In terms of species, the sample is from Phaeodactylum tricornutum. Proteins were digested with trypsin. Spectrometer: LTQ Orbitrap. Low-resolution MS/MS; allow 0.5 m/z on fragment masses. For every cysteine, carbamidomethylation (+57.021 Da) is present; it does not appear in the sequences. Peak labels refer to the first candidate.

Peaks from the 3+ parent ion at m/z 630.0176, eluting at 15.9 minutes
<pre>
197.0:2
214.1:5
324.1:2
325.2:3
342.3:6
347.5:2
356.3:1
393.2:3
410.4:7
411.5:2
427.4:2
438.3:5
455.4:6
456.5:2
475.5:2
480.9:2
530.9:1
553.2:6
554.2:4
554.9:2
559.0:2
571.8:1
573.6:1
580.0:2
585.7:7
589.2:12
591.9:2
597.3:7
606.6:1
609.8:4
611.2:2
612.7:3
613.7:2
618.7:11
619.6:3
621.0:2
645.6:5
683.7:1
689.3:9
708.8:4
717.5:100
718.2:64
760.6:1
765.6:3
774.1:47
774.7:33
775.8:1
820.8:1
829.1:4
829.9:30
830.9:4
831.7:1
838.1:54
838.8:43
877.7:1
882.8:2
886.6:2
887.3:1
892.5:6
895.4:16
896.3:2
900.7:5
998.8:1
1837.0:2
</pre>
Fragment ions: [(214.1, "b2"), (324.1, "b3-H2O"), (325.2, "b3-NH3"), (342.3, "b3"), (393.2, "y11³⁺"), (438.3, "b4-NH3"), (455.4, "b4"), (456.5, "b4 13C"), (480.9, "y9²⁺"), (589.2, "y11²⁺"), (597.3, "y17³⁺"), (689.3, "y13²⁺"), (717.5, "y14²⁺"), (774.1, "y15²⁺"), (829.1, "y16-H2O²⁺"), (838.1, "y16²⁺"), (895.4, "y17²⁺")]
ID: VNQIGSISESIDAVKLSK - 0.99
Precursor error: -0.2 ppm
Explained intensity: 50%
Bonds covered: 7 of 17
Observed mass: 1887.031 Da
Order not fixed by the main ion series: S6-I7, S8-E9, S10-K18